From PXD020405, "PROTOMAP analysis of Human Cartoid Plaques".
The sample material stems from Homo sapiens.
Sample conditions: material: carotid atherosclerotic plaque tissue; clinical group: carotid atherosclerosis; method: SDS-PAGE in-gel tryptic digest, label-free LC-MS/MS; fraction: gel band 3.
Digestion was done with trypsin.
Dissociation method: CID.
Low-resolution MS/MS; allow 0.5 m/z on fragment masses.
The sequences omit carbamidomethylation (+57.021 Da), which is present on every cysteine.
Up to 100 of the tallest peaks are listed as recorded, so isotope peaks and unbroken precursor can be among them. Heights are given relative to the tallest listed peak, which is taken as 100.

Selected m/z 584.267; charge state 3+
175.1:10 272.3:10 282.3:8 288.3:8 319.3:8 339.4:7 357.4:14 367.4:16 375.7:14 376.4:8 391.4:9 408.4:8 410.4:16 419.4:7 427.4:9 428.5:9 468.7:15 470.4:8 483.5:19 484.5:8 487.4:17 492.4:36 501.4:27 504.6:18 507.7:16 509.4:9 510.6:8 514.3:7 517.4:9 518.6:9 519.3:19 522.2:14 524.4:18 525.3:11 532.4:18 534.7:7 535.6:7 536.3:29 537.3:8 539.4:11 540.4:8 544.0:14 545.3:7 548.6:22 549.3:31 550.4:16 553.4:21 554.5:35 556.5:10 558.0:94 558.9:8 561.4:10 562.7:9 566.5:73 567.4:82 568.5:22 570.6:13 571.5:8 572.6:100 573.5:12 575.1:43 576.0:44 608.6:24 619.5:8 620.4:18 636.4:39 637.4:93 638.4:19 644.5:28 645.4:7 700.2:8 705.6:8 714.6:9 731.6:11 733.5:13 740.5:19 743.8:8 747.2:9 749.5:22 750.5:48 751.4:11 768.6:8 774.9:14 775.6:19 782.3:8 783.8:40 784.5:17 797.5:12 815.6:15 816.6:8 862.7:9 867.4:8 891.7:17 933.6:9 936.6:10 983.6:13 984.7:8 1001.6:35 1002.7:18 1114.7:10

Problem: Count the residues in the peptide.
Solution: 15 residues in total.

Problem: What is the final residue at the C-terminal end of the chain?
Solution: Lysine, symbol K.

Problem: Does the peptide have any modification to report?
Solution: No, nothing to report.

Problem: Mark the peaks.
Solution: y3 +DNK = 376.4 | y4 +C = 536.3 | y5 +T = 637.4 | y6 +I = 750.5 | y7 +W = 936.6 | y12^2+ = 740.5 | y13^2+ +S = 783.8 | b3 +LAS = 272.3 | b7 = 714.6 | b8 +T = 815.6 | b8^2+ = 408.4 | b9 +W = 1001.6 | b9^2+ = 501.4 | b10 +I = 1114.7 | b10^2+ = 558.0 | b11^2+ +T = 608.6 | y5-H2O = 619.5 | b6-H2O = 567.4 | b9-H2O^2+ = 492.4 | y8^2+ or y4-NH3 = 519.3 | y4 isotope = 537.3 | b6-H2O isotope = 568.5 | y5 isotope = 638.4 | y6 isotope = 751.4 | b8 isotope = 816.6 | b9 isotope = 1002.7

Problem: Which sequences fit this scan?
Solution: LASPSEETWITCDNK
Confidence: 90%